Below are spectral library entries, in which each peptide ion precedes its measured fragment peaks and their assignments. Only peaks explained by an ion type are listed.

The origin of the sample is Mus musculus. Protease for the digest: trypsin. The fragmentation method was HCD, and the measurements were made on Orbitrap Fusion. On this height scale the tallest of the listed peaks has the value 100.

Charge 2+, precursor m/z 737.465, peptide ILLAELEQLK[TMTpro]
1134.673	12 = y(7)+
1063.635	17 = y(6)+
934.590	25 = y(5)+
821.506	39 = y(4)+
803.494	11 = y(4)-H2O+
692.464	31 = y(3)+
675.438	17 = y(3)-NH3+
674.454	5 = y(3)-H2O+
564.406	51 = y(2)+
540.340	15 = b(5)+
512.346	8 = a(5)+
451.321	100 = y(1)+
427.256	31 = internal LLAE
371.193	7 = internal LEQ
340.260	20 = b(3)+
314.172	36 = internal LAE
305.215	11 = tag ion
298.213	7 = internal LLA
258.110	6 = internal EQ
243.135	12 = internal EL
227.176	59 = b(2)+
215.140	6 = internal EL-CO
201.087	12 = internal AE
199.181	35 = a(2)+
185.129	15 = internal LA
157.134	5 = internal LA-CO
How sure: 99%

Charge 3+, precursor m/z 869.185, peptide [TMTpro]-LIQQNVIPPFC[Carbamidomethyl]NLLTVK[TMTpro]
1492.855	33 = y(10)+
1113.699	70 = b(7)+
1000.614	82 = b(6)+
901.545	63 = b(5)+
794.463	20 = y(11)-H2O++
787.503	29 = b(4)+
764.523	34 = y(4)+
746.932	89 = y(10)++
729.342	40 = internal PPFC[Carbamidomethyl]NL
659.444	59 = b(3)+
651.439	68 = y(3)+
616.257	22 = internal PPFC[Carbamidomethyl]N
550.391	38 = y(2)+
531.385	78 = b(2)+
451.322	100 = y(1)+
418.300	46 = b(1)+
305.216	19 = tag ion
120.081	23 = Imm-F
How sure: 99%

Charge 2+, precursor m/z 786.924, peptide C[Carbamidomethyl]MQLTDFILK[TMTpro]
1040.635	17 = y(6)+
939.583	17 = y(5)+
824.557	14 = y(4)+
677.492	23 = y(3)+
564.407	69 = y(2)+
451.322	100 = y(1)+
420.138	55 = b(3)+
364.152	11 = internal TDF
305.215	22 = tag ion
292.079	26 = b(2)+
264.084	32 = a(2)+
260.107	8 = internal MQ
242.151	10 = internal QL
214.155	8 = internal QL-CO
120.081	22 = Imm-F
101.071	14 = Imm-Q
How sure: 99%

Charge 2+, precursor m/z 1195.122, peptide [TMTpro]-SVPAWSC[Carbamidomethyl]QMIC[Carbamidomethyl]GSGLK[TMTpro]
1038.602	20 = y(7)+
925.513	35 = y(6)+
846.488	13 = b(5)+ isotope
845.488	12 = b(5)+
817.497	10 = a(5)+
765.484	32 = y(5)+
708.459	15 = y(4)+
659.406	14 = b(4)+
621.428	18 = y(3)+
491.317	76 = b(2)+
473.306	10 = b(2)-H2O+
463.322	36 = a(2)+
451.322	48 = y(1)+
392.248	100 = b(1)+
364.253	12 = a(1)+
305.216	21 = tag ion
169.097	9 = internal PA
159.092	14 = Imm-W
How sure: 99%